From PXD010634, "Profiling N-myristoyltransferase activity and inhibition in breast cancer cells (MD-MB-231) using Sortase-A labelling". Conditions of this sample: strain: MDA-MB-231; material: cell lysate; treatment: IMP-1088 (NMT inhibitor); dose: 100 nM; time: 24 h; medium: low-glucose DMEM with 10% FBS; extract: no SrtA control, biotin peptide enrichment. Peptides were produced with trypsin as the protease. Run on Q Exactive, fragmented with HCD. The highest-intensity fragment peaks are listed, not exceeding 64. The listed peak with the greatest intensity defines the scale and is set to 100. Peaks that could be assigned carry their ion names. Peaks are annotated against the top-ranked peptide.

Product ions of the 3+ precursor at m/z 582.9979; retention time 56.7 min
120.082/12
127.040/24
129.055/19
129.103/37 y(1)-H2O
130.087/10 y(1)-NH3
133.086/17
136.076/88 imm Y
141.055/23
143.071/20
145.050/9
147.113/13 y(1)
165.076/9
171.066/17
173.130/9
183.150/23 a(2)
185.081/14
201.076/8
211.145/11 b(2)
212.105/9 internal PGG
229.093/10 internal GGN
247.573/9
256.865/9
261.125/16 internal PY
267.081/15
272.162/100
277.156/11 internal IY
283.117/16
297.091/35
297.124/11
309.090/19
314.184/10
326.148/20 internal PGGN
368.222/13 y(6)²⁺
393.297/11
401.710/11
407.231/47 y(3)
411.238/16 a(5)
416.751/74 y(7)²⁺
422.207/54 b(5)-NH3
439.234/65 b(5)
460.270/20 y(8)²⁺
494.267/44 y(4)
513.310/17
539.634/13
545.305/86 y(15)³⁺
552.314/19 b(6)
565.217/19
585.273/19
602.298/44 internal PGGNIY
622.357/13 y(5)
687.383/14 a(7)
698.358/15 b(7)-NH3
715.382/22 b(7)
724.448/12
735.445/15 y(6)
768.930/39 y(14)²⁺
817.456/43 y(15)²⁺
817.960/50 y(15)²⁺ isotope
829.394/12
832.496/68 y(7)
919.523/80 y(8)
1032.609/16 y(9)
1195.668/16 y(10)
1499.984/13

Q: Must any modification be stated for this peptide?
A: Negative.

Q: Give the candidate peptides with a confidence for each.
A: {"IPGGNIYISPLKSPYK": 0.99}